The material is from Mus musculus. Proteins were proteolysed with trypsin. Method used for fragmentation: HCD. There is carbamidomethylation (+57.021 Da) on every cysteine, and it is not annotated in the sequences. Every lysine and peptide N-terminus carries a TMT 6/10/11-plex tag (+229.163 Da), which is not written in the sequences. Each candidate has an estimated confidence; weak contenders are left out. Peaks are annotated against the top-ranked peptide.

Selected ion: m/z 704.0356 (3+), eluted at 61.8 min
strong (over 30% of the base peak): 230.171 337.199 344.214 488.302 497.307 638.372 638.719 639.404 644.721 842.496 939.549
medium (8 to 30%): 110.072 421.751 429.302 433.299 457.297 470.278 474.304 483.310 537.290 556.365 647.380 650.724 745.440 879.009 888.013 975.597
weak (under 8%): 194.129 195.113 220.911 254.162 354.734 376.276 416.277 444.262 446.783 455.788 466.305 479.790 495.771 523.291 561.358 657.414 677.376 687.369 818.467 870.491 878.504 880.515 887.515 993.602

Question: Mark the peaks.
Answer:
mz,ion
376.276,y1 +K
433.299,y2 +G
561.358,y3 +Q
745.440,y5 +PS
842.496,y6 +P
421.751,y6(2+)
939.549,y7 +P
470.278,y7(2+)
687.369,y10(2+) +PRT(+79.97)
344.214,b1 +N
457.297,b2 +I
556.365,b3 +V
495.771,b6(2+) +T(+79.97)PR
638.372,y10-98(2+)
639.404,b4-98
446.783,b6-98(2+)
537.290,b7-98(2+)
429.302,a2
195.113,internal-PP
254.162,internal-PR
230.171,whole tag

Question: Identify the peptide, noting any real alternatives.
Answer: NIVT(+79.97)PRT(+79.97)PPPSQGK
Reliability: 99%
Could also be: none close

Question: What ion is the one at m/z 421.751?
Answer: Peak at m/z 421.751, assigned y6(2+): the last 6 residues (PPSQGK), charge 2+.

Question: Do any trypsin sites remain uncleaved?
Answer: 1, after R6.